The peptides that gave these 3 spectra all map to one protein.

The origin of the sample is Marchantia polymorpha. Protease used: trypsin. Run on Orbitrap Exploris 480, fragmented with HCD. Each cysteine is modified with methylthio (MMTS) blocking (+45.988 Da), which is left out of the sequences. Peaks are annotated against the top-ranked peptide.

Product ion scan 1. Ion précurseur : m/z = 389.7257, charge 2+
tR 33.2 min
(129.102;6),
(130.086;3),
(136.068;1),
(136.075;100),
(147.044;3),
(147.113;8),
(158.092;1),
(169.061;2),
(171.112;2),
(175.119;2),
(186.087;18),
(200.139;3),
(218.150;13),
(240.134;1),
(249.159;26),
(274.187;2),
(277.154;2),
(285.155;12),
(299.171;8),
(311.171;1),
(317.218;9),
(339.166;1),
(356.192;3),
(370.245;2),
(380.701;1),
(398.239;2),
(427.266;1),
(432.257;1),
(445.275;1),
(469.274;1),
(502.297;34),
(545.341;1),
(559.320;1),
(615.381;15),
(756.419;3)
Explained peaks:
  147.11 y1+
  218.15 y2+
  317.22 y3+
  445.28 y4+
  502.30 y5+
  615.38 y6+
  277.15 b2+
  129.10 y1-H2O+
  130.09 y1-NH3+
  200.14 y2-H2O+
  427.27 y4-H2O+
  249.16 a2+
  158.09 internal GQ-CO
  171.11 internal LG
  186.09 internal GQ
  285.16 internal GQV
  299.17 internal LGQ
  356.19 internal GQVA
  398.24 internal LGQV
  136.08 imm(Y)
Likeliest peptide: YLGQVAK
Probability correct: 99%
Alternatives: none close

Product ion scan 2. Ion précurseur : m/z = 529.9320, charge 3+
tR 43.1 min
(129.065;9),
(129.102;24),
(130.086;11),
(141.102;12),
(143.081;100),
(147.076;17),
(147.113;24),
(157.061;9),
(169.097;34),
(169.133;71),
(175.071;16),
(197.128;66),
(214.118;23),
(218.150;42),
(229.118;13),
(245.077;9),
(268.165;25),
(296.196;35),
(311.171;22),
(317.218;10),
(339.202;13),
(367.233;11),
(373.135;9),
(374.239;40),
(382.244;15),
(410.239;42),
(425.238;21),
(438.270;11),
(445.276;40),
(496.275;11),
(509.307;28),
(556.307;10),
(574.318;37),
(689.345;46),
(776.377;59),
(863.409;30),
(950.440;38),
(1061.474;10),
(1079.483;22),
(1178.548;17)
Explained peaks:
  147.11 y1+
  218.15 y2+
  317.22 y3+
  374.24 y4+
  445.28 y5+
  574.32 y6+
  689.35 y7+
  776.38 y8+
  863.41 y9+
  950.44 y10+
  1079.48 y11+
  1178.55 y12+
  143.08 b2+
  214.12 b3+
  311.17 b4+
  410.24 b5+
  509.31 b6+
  129.10 y1-H2O+
  130.09 y1-NH3+
  556.31 y6-H2O+
  1061.47 y11-H2O+
  382.24 a5+
  129.07 internal AG
  141.10 internal AP-CO
  147.08 internal SS-CO
  157.06 internal SS-H2O
  169.10 internal AP
  169.13 internal PV-CO
  175.07 internal SS
  197.13 internal PV
  229.12 internal VE
  245.08 internal DE
  268.17 internal APV
  296.20 internal PVV
  339.20 internal AAPV
  367.23 internal APVV
  373.14 internal DEAG
  425.24 internal PVVE
Likeliest peptide: AAAPVVESSSDEAGVAK
Probability correct: 99%
Alternatives: none close

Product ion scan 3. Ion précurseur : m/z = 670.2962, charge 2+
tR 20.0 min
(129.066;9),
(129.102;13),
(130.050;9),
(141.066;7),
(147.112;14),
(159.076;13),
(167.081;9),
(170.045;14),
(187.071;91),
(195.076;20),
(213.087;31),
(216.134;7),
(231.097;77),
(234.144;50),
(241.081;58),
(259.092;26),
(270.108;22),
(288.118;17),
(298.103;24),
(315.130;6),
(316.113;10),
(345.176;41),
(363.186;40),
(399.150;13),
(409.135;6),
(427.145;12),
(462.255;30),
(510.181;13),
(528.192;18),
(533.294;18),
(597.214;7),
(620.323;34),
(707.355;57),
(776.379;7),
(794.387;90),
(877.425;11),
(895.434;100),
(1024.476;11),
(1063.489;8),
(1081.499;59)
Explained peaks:
  147.11 y1+
  234.14 y2+
  363.19 y3+
  462.26 y4+
  533.29 y5+
  620.32 y6+
  707.36 y7+
  794.39 y8+
  895.43 y9+
  1024.48 y10+
  1081.50 y11+
  259.09 b2+
  316.11 b3+
  129.10 y1-H2O+
  216.13 y2-H2O+
  345.18 y3-H2O+
  776.38 y8-H2O+
  877.43 y9-H2O+
  1063.49 y11-H2O+
  241.08 b2-H2O+
  298.10 b3-H2O+
  427.15 b4-H2O+
  528.19 b5-H2O+
  231.10 a2+
  288.12 a3+
  141.07 internal SA-H2O
  159.08 internal SA
  187.07 internal EG
Likeliest peptide: EEGETSSSAVESK
Probability correct: 99%
Alternatives: none close

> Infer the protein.
Clu domain-containing protein (Mp_6g08800, A0AAF6BQ08).

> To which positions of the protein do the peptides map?
AAAPVVESSSDEAGVAK (58-74), EEGETSSSAVESK (223-235), YLGQVAK (839-845).

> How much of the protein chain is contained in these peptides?
37 of 1500 residues covered (2%).